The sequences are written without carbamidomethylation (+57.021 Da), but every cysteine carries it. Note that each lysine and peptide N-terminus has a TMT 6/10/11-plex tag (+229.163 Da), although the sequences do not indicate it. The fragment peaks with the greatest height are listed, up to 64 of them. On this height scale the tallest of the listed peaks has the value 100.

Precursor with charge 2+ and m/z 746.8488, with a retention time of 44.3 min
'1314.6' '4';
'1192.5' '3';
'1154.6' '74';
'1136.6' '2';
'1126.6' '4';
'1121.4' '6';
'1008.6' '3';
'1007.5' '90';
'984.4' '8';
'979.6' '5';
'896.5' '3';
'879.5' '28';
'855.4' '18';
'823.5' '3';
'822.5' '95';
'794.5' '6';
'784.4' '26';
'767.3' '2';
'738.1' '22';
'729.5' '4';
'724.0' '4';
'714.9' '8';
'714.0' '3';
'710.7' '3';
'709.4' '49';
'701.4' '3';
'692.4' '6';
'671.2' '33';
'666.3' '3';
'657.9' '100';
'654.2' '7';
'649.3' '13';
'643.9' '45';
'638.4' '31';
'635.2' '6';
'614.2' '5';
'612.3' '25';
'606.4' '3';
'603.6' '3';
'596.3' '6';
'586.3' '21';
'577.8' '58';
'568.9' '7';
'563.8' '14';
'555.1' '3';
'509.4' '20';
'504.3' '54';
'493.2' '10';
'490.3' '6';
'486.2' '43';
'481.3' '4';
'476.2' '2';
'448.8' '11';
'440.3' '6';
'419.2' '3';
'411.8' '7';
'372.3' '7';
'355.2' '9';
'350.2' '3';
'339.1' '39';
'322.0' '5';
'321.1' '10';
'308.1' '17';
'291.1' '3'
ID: AAHEALGQFCC (0.99)
Chemical formula: C60[13C]4H98N17[15N]O19S2; Calculated monoisotopic mass: 1491.6802 Da; Intensity explained: 78%; Backbone bonds with an ion: 10 of 10; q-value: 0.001; Protein: Importin-4 (IPO4, Q8TEX9); Protein positions: 716-726; Peptide ends: one end was not made by the enzyme
Explained peaks:
339.1,y2
486.2,y3
614.2,y4
671.2,y5
784.4,y6
855.4,y7
984.4,y8
1121.4,y9
1192.5,y10
372.3,b2
509.4,b3
638.4,b4
709.4,b5
822.5,b6
879.5,b7
1007.5,b8
504.3,b8++
1154.6,b9
577.8,b9++
1314.6,b10
657.9,b10++
321.1,y2-H2O
596.3,y4-H2O
654.2,y5-NH3
767.3,y6-NH3
692.4,b5-NH3
1136.6,b9-H2O
481.3,a3
794.5,a6
979.6,a8
1126.6,a9
355.2,b5++ or b2-NH3
738.1,parent-H2O++
823.5,b6 M+1
1008.6,b8 M+1

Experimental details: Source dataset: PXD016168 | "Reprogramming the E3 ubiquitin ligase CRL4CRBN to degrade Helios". Sampled organism(s): Homo sapiens. The sample: run type: fraction series; strain: Jurkat; material: cells; health: T-cell acute lymphoblastic leukemia cell line; time: 4 hours; tmt channels: vehicle (DMSO) x3, ALV1 1 µM, ALV2 1 µM; fraction: 2. Enzyme: trypsin. MS/MS on Orbitrap Fusion Lumos, fragmentation by CID. Fragments were measured at unit resolution, so match them within 0.5 m/z.